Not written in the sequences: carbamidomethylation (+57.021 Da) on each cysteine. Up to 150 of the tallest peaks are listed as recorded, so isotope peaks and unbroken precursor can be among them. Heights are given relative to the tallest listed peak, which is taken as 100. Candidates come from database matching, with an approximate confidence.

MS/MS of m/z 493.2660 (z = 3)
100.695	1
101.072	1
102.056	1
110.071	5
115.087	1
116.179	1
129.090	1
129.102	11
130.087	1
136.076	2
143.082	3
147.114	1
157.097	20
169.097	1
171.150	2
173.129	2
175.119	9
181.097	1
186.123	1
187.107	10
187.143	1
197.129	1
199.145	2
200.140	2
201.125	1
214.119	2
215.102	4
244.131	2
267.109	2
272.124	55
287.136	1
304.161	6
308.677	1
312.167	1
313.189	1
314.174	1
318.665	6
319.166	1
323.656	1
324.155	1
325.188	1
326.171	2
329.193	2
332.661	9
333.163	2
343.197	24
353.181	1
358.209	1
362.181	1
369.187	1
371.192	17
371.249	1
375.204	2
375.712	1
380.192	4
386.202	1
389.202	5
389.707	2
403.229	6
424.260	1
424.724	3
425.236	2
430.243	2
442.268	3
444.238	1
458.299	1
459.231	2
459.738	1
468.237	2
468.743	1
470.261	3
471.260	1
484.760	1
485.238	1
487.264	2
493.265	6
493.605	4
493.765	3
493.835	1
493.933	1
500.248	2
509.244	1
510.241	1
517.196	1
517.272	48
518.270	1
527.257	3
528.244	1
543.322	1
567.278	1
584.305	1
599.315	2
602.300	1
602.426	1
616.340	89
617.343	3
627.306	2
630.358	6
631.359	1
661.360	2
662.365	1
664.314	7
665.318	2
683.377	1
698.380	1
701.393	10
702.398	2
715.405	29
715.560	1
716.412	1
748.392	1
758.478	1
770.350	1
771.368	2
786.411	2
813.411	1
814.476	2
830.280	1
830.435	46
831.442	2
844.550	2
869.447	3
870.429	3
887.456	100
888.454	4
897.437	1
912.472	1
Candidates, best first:
  RPDASHLASLTPGR - 0.99
Intensity explained: 14% | Backbone bonds with an ion: 9 of 13 | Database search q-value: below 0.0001 | Measured neutral mass: 1476.776 Da
Peaks accounted for: immonium H = 110.071; y1 = 175.119; y3-NH3 = 312.167; b6-H2O^2 = 323.656; b6-H2O^2 isotope = 324.155; y3 = 329.193; b6^2 = 332.661; b6^2 isotope = 333.163; b3 = 369.187; b7^2 = 389.202; b7^2 isotope = 389.707; b8^2 = 424.724; y4 = 430.243; b9-H2O^2 = 459.231; b9^2 = 468.237; b9^2 isotope = 468.743; precursor-H2O^3 = 487.264; precursor^3 = 493.265; b5-H2O = 509.244; b5 = 527.257; y5 = 543.322; y6 = 630.358; y6 isotope = 631.359; b6 = 664.314; b6 isotope = 665.318; y7-H2O = 683.377; y7 = 701.393; y7 isotope = 702.398; y8 = 814.476
Another precursor seems to contribute: VGDVVNVER (2+, m/z 493.77): b2 = 157.097; b3 = 272.124; y2 = 304.161; b4 = 371.192; y3 = 403.229; b5 = 470.261; y4 = 517.272; b6 = 584.305; y5 = 616.340; y6 = 715.405; y7 = 830.435; y8 = 887.456

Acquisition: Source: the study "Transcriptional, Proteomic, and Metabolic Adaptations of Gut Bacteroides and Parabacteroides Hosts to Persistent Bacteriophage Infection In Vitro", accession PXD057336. The peptides result from digestion with trypsin. Setup: Orbitrap Exploris 480, HCD.